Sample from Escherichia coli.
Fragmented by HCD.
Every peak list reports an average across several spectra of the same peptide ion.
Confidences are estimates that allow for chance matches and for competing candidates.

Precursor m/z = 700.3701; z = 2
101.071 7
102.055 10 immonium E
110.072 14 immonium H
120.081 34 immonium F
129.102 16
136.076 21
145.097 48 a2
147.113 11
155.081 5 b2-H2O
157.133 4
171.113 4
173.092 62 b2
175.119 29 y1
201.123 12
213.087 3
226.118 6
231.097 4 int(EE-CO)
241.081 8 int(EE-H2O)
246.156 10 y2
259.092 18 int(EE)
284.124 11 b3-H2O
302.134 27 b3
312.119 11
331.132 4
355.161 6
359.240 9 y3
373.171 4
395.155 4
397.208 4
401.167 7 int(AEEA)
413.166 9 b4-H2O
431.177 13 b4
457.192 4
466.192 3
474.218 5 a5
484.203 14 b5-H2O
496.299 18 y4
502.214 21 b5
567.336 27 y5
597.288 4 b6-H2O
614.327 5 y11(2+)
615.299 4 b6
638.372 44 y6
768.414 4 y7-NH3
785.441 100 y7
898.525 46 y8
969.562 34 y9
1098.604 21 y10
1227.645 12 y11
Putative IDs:
  TAEEAIFAAHLAR - firm
Modifications: none | Molecular formula: C62H98N18O19 | Theoretical neutral mass: 1398.7256 Da | Backbone bonds with an ion: 11 of 12 | Protein's organism: Escherichia coli | Order not fixed by the main ion series: T1-A2